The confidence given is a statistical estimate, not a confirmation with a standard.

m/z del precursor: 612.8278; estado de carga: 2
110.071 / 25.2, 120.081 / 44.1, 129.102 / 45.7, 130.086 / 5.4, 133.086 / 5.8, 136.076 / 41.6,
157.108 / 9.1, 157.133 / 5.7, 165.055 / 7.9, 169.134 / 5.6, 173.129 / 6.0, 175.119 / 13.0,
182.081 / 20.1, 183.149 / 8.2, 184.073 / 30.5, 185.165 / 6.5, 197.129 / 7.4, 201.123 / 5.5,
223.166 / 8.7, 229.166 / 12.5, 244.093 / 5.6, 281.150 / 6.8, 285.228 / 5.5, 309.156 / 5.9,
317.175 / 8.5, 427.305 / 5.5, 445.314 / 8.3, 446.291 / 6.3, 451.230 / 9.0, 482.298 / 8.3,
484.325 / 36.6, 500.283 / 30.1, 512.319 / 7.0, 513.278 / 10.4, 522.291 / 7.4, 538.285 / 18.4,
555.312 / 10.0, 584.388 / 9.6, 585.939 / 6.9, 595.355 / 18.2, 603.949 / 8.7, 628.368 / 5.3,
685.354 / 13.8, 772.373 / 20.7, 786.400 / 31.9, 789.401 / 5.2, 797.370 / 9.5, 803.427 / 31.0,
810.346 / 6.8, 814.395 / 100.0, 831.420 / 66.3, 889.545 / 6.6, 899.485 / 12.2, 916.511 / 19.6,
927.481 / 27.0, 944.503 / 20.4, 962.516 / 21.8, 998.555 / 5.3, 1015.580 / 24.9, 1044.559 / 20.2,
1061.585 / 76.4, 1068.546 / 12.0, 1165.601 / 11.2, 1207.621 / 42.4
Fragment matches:
182.081  y1
281.150  y2
1068.546  y8
555.312  b4
831.420  b6
944.503  b7
522.291  b8^2
538.285  b4-NH3
685.354  b5-NH3
814.395  b6-NH3
927.481  b7-NH3
803.427  a6
916.511  a7
120.081  immonium F
136.076  immonium Y
Candidate peptides:
1. RQNRFEIVY (99%)
Molecular formula: C55H85N17O15
Theoretical neutral mass: 1223.6411 Da
Error: -0.0 ppm
Protein: NADH dehydrogenase [ubiquinone] iron-sulfur protein 3, mitochondrial (NDUFS3, O75489)
Neutral mass: 1223.641 Da
Order not shown by the fragments: Q2-R4, F5-E6

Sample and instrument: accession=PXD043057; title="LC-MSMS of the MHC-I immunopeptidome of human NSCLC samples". The sample material stems from Homo sapiens. Conditions of this sample: material: lung tumor tissue; clinical group: non-small cell lung carcinoma; extract: MHC class I immunoprecipitation (W6/32), eluted peptides. Data were acquired on peptides that had not been treated with a protease. Spectra from orbitrap.